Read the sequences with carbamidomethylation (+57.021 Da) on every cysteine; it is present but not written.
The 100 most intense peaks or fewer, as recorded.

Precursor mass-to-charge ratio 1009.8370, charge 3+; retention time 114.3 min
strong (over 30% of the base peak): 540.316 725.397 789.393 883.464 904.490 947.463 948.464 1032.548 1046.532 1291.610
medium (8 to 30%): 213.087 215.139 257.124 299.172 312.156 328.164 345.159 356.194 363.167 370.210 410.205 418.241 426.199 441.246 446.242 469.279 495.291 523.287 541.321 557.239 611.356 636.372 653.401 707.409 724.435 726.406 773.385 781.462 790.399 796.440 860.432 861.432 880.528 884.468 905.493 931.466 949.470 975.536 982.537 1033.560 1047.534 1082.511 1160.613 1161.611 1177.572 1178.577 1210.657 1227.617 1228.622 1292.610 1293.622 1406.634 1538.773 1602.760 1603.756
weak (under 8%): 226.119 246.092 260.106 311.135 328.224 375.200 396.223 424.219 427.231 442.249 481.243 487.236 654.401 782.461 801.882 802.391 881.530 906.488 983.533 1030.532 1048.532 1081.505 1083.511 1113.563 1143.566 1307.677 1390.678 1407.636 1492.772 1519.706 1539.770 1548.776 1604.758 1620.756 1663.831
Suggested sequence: ALNAAVIAGVMQATNPDVNMVSAPVM[+15.9949]AAER 99%
Modified residues: oxidation on M26
Calculated mass: 3026.4987 Da
Mass error: -3.2 ppm
Share of listed intensity explained: 70%
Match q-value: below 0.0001
Protein match: D-3-phosphoglycerate dehydrogenase (Pden_0814, A1B082)
Residues: 366-395
Order not shown by the fragments: A1-L2, M11-A13, T14-N15, P16-D17, P24-M26, A28-R30
Peak labels:
  375.200 y3
  446.242 y4
  789.393 y7
  860.432 y8
  947.463 y9
  1046.532 y10
  1177.572 y11
  1291.610 y12
  1390.678 y13
  1602.760 y15
  801.882 y15++
  948.464 y28+++
  299.172 b3
  370.210 b4
  441.246 b5
  540.316 b6
  653.401 b7
  724.435 b8
  781.462 b9
  880.528 b10
  1210.657 b13
  725.397 y7-CH4SO
  883.464 y9-CH4SO
  982.537 y10-CH4SO
  1227.617 y12-CH4SO
  1538.773 y15-CH4SO
  424.219 b5-NH3
  523.287 b6-NH3
  636.372 b7-NH3
  707.409 b8-NH3
  213.087 internal PD
  246.092 internal NM
  257.124 internal NAA
  260.106 internal MQ
  312.156 internal PDV
  345.159 internal VNM
  356.194 internal NAAV
  426.199 internal NPDV
  557.239 internal PDVNM
  442.249 b5 isotope
  541.321 b6 isotope
  654.401 b7 isotope
  726.406 y7-CH4SO isotope
  782.461 b9 isotope
  790.399 y7 isotope
  802.391 y15++ isotope
  861.432 y8 isotope
  881.530 b10 isotope
  884.468 y9-CH4SO isotope
  983.533 y10-CH4SO isotope
  1047.534 y10 isotope
  1048.532 y10 2nd isotope
  1178.577 y11 isotope
  1228.622 y12-CH4SO isotope
  1292.610 y12 isotope
  1293.622 y12 2nd isotope
  1539.770 y15-CH4SO isotope
  1603.756 y15 isotope
  1604.758 y15 2nd isotope
Probable co-eluting peptide: AYQAGGAACLSVLTDGPSFQGAPEFLTAAR (3+), giving b3 363.167, y4 418.241, y8 904.490, y10 1032.548, y11 1160.613, y12 1307.677, y15 1548.776

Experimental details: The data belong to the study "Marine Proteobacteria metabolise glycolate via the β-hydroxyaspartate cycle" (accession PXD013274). The sample originates from Paracoccus denitrificans PD1222. Experimental condition: strain: PD1222; material: cells; time: mid-exponential phase; extract: SDS lysate, tryptic peptides (SP3). Digestion protease: trypsin. Spectra from Q Exactive.